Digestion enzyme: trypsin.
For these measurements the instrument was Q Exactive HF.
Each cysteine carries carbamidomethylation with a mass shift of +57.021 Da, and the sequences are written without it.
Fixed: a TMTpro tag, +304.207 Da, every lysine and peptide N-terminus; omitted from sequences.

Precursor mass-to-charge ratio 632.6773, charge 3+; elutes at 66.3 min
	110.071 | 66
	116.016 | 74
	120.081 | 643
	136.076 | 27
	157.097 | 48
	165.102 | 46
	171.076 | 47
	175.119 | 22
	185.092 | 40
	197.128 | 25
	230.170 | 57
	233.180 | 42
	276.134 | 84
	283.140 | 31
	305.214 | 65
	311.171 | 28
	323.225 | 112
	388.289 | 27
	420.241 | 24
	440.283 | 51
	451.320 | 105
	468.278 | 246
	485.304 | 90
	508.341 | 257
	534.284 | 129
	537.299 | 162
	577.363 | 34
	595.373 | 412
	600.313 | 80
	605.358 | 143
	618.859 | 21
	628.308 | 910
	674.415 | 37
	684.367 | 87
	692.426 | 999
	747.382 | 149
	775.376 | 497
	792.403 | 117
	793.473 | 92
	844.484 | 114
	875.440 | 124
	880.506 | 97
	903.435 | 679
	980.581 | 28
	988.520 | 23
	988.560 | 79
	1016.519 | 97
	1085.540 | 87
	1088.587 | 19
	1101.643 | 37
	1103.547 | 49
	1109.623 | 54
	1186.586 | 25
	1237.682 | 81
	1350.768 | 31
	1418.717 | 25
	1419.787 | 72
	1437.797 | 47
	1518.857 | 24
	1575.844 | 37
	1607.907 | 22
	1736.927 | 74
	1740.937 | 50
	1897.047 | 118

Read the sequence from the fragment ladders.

The precursor, m/z 632.6773 with charge state 3+, has neutral mass 1895.010 Da.

We read the y series from the C-terminus, starting from water plus a proton (19.018):
y1 451.320: +432.302 = K(+304.21)
y2 508.341: +57.021 = G
y3 595.373: +87.032 = S
y4 692.426: +97.053 = P
y5 793.473: +101.047 = T
y6 880.506: +87.033 = S
How far from the last y ion to MH+? 1015.51 = a gap that this step does not resolve

b ladder, read from the N-terminal end, beginning with a proton (1.007):
b1 468.278: +467.271 = Y with the terminal +304.21
b2 628.308: +160.030 = C(+57.02)
b3 775.376: +147.068 = F
b4 903.435: +128.059 = Q
b5 1016.519: +113.084 = L/I
b6 1103.547: +87.028 = S

YCFQISTPSGK matches; calculated mass 1895.011 Da. The steps do not tell L from I, so the letters chosen there are not shown by the ladders.

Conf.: high, 99%
Labelled peaks: y1 at 451.320, y2 at 508.341, y3 at 595.373, y4 at 692.426, y5 at 793.473, y6 at 880.506, b1 at 468.278, b2 at 628.308, b3 at 775.376, b4 at 903.435, b5 at 1016.519, b6 at 1103.547, y3-H2O at 577.363, y4-H2O at 674.415, b6-H2O at 1085.540, b7-H2O at 1186.586, a1 at 440.283, a2 at 600.313, a3 at 747.382, a4 at 875.440, a5 at 988.520, int. PS-CO at 157.097, int. PS at 185.092, int. FQ at 276.134, immonium F at 120.081, immonium Y at 136.076, whole tag at 305.214